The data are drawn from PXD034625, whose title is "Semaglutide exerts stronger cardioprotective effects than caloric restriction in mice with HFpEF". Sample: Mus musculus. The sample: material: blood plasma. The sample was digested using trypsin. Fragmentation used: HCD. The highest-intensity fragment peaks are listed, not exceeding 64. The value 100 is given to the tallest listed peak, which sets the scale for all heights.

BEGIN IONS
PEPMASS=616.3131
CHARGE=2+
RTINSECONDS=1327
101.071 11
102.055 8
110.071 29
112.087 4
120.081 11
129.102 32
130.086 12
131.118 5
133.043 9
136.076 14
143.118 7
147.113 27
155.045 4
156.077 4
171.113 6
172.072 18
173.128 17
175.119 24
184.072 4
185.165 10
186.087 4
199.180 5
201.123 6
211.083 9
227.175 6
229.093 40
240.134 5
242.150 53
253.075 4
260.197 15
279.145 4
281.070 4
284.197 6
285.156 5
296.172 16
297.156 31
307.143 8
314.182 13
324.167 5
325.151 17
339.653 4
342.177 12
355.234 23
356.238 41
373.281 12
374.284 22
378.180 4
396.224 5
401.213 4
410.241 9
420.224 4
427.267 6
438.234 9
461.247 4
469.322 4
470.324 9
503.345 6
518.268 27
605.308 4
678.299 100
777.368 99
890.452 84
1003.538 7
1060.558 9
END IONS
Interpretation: GNGLLVC[+57.0215]GTNAR
Match confidence: 99%
Modifications: carbamidomethylation on C7; Chemical formula: C49H86N18O17S; Theoretical neutral mass: 1230.6139 Da; Precursor error: -1.8 ppm; Cleavages seen: 8 of 11; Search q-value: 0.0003; Protein match: Semaphorin-7A (Sema7a, Q9QUR8); Location: 134-145; Residues the ladder does not order: G1-N2, T9-A11
Fragment assignments: R-NH3 immonium 112.087, C(cam) immonium 133.043, int GL-CO 143.118, b2-NH3 155.045, int GL 171.113, b2 172.072, y1 175.119, int NA 186.087, int LL-CO 199.180, b3-H2O 211.083, int LL 227.175, b3 229.093, int GLL 284.197, int NGL 285.156, a4 314.182, b4-H2O 324.167, b4-NH3 325.151, y6++ 339.653, b4 342.177, b5-NH3 438.234, y4 461.247, y5 518.268, y6 678.299, y7 777.368, y8 890.452, y9 1003.538, y10 1060.558